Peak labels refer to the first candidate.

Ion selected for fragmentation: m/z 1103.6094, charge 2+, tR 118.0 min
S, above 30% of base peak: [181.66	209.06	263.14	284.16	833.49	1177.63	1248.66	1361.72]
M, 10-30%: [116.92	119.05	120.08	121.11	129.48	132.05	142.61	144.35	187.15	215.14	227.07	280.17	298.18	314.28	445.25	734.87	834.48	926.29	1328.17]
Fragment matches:
120.08: imm. F
187.15: a2
215.14: b2
280.17: internal-PSL-18
284.16: b3-18
298.18: internal-PSL
445.25: internal-PSLF
833.49: y7
1177.63: y11
1248.66: y12
Sequences that fit:
1. TISVPSLFIAGTADPVLTFTR: fairly high
Chemical formula: C102H164N24O30
Mass error: -0.1 ppm
Bonds covered: 4 of 20
Protein's organism: Mycobacterium tuberculosis
Stretches of unproven order: T1-I2, S3-I9, G11-D14, P15-R21

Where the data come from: Organism of origin: Mycobacterium tuberculosis H37Rv. Protease: trypsin. Data acquired on Orbitrap Eclipse.